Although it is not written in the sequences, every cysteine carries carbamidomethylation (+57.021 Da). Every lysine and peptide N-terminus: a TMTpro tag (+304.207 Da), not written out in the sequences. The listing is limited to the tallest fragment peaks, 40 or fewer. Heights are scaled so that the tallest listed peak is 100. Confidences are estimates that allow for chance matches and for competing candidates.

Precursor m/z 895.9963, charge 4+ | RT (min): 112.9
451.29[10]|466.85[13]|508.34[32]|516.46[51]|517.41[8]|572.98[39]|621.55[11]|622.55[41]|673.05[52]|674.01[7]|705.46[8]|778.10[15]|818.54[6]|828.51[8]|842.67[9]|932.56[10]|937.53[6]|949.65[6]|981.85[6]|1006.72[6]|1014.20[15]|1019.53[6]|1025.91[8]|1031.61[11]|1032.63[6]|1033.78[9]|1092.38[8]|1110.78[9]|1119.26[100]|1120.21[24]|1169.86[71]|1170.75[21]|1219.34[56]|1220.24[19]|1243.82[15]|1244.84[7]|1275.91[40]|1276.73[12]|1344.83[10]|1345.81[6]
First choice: VLSTLNVLVTPELLETGVECTASNDLGK (99%)
Explained intensity: 84% | Cleavages seen: 15 of 27 | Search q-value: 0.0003 | Protein: Cell surface glycoprotein MUC18 (MCAM, P43121) | Protein positions: 480-507 | Species: Homo sapiens | Measured neutral mass: 3579.956 Da | Residues whose order the peaks leave open: V1-T4, P11-L13, L14-E15, G17-V18, E19-A22, S23-D25
Peak annotations: {"1119.26": "y18 2+", "1169.86": "y19 2+", "1219.34": "y20 2+", "673.05": "b10 2+", "516.46": "b7 2+", "622.55": "b9 2+", "1275.91": "y21 2+", "572.98": "b8 2+", "508.34": "y2", "1014.20": "b16 2+", "1243.82": "b9", "778.10": "y12 2+", "466.85": "b6 2+", "621.55": "y3", "1031.61": "b7", "932.56": "b6", "1344.83": "b10", "451.29": "y1", "842.67": "b13 2+", "1033.78": "b17-H2O 2+", "705.46": "b4", "828.51": "y13 2+", "1092.38": "b18 2+", "1244.84": "b9 M+1", "818.54": "b5", "949.65": "y15 2+", "1032.63": "b7 M+1", "937.53": "y6", "1345.81": "b10 M+1"}

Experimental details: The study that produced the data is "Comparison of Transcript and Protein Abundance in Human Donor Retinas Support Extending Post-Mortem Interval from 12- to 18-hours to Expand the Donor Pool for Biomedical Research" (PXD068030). The sample was obtained from Homo sapiens. Sample details: material: retina (macular punch inferior to fovea); mixed in multiplex: post-mortem interval 12 h and 18 h, 7 donors; fraction: high pH fraction 32% acetonitrile. Digested with trypsin. How were the spectra acquired? On Orbitrap Eclipse, using CID. Expect fragment mass errors of up to 0.5 m/z.